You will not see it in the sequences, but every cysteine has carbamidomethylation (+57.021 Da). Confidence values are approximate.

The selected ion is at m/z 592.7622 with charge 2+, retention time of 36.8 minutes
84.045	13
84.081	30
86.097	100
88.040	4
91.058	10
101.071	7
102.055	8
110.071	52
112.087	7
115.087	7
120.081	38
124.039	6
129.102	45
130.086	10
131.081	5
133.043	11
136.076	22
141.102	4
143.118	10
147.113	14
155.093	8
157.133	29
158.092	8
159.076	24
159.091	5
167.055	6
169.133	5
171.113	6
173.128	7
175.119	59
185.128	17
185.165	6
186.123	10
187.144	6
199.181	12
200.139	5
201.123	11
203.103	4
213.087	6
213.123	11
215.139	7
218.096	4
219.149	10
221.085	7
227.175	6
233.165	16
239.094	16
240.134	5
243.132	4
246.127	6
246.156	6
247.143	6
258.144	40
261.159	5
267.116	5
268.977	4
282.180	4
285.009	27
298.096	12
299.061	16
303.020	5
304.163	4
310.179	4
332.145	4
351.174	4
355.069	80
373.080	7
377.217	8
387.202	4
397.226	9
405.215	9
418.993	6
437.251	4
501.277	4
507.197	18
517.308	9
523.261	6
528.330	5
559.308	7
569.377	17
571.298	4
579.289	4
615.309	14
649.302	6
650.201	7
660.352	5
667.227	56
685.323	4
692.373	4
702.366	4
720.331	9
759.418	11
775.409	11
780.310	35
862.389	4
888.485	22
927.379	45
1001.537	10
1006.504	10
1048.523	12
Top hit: TGVFICGCDR [0.99]
Calculated monoisotopic mass: 1183.5114 Da; Mass error: -1.3 ppm; Explained intensity: 36%; Bonds covered: 6 of 9; Stretches of unproven order: T1-G2, G7-D9
Labelled peaks: 175.119 = y1 +R, 507.197 = y4 +GCD, 667.227 = y5 +C, 780.310 = y6 +I, 927.379 = y7 +F, 159.076 = b2 +TG, 258.144 = b3 +V, 405.215 = b4 +F, 158.092 = y1-NH3, 650.201 = y5-NH3, 240.134 = b3-H2O, 387.202 = b4-H2O, 131.081 = a2, 377.217 = a4, 304.163 = int(GVF), 86.097 = immonium L/I, 88.040 = immonium D, 112.087 = immonium R-NH3, 120.081 = immonium F, 133.043 = immonium C(cam)

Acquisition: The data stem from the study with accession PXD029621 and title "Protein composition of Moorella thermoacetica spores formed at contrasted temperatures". Sample from Moorella thermoacetica ATCC 39073. Spores lysed by bead beating, proteins given a short SDS-PAGE migration and in-gel trypsin digestion; nanoLC C18 75-min gradient on a Q Exactive Plus, data-dependent HCD, label-free spectral counting. Conditions of this sample: strain: ATCC 39073; material: spores; treatment: sporulation at 55 °C; medium: meat liver agar; extract: total spore protein extract. The protein sample was treated with trypsin for digestion. Note that the data were acquired on Exactive Plus with HCD fragmentation.